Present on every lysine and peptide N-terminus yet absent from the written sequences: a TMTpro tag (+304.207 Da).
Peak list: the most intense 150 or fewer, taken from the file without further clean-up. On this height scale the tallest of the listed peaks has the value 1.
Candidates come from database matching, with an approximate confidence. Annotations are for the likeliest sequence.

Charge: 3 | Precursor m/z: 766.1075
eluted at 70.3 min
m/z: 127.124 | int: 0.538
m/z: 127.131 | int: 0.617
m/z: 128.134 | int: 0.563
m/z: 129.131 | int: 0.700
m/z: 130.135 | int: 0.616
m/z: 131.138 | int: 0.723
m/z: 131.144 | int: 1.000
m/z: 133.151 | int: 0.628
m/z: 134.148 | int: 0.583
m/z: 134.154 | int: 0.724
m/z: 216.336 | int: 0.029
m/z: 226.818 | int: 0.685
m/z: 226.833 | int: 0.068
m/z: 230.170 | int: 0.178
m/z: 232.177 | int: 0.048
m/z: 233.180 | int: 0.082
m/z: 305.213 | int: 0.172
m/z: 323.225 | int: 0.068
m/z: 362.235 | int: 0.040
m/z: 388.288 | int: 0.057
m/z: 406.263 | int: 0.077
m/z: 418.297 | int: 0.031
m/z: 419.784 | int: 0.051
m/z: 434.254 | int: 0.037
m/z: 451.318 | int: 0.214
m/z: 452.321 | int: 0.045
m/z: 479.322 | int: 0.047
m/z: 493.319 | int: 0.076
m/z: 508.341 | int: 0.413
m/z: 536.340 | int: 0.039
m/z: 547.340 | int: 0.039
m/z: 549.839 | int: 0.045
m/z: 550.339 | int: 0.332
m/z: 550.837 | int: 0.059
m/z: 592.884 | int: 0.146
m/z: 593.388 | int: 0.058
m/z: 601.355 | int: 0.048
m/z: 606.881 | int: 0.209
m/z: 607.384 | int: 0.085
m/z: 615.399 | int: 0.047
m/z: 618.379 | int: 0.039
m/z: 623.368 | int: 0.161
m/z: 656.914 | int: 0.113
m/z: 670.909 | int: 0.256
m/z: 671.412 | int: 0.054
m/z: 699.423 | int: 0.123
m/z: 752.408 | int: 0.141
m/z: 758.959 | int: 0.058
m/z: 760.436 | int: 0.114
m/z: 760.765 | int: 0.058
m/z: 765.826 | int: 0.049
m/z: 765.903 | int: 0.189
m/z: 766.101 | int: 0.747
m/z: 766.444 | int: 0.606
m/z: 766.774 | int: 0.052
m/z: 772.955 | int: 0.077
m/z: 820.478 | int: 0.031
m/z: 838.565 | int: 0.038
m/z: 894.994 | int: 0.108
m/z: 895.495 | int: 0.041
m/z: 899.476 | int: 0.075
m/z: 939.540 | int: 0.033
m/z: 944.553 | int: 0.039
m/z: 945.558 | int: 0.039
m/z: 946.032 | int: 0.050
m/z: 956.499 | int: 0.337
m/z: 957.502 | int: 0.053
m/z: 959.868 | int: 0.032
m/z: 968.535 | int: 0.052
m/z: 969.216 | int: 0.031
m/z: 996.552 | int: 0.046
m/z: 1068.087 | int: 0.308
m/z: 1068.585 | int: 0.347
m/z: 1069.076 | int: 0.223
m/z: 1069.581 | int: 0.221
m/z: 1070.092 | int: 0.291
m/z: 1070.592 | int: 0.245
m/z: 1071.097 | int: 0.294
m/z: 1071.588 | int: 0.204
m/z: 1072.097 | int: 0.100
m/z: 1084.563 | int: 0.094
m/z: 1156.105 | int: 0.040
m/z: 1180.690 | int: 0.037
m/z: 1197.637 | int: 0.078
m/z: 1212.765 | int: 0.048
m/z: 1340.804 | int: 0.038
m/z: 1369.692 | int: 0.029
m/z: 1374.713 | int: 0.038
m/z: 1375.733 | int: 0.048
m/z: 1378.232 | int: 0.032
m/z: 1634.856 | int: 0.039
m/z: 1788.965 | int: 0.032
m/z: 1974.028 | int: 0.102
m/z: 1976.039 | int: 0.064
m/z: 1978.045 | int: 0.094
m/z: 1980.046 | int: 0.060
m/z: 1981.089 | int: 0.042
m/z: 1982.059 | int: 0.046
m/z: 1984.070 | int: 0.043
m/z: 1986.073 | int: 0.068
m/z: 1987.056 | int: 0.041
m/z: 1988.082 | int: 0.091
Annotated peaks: y(1) = 451.318; y(2) = 508.341; y(3) = 623.368; y(4) = 752.408; y(5) = 899.476; y(6) = 956.499; y(7) = 1084.563; y(8) = 1197.637; y(11)^2 = 946.032; b(1) = 406.263; b(2) = 838.565; b(2)^2 = 419.784; b(3)^2 = 493.319; b(4)^2 = 550.339; b(5) = 1212.765; b(5)^2 = 606.881; b(6) = 1340.804; b(6)^2 = 670.909; b(7)^2 = 699.423; b(8)^2 = 772.955; b(10) = 1788.965; b(10)^2 = 894.994; parent-NH3^3 = 760.436; parent^3 = 766.101; tag ion = 305.213; reporter ion = 127.124; reporter ion = 127.131; reporter ion = 128.134; reporter ion = 129.131; reporter ion = 130.135; reporter ion = 131.138; reporter ion = 131.144; reporter ion = 133.151; reporter ion = 134.148; reporter ion = 134.154; y(1) isotope = 452.321; b(4)^2 isotope = 550.837; b(5)^2 isotope = 607.384; b(6)^2 isotope = 671.412; parent-NH3^3 isotope = 760.765; b(10)^2 isotope = 895.495; y(6) isotope = 957.502
Possible identities: {"TKFNLQGFEDGK": "99%"}
Monoisotopic mass: 2295.3045 Da; Error: -1.7 ppm; Share of listed intensity explained: 64%; From protein: ADP-heptose:LPS heptosyltransferase II (rfaF, Q6MMW9); Residues: 190-201; Stretches of unproven order: none

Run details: The analysed material came from Bdellovibrio bacteriovorus HD100. Recorded for this sample: strain: HD100 and K-12 MG1655; material: cell pellet; genotype: wild type; medium: Ca/HEPES buffer. The digesting enzyme was trypsin. The spectra were recorded on Orbitrap Fusion Lumos.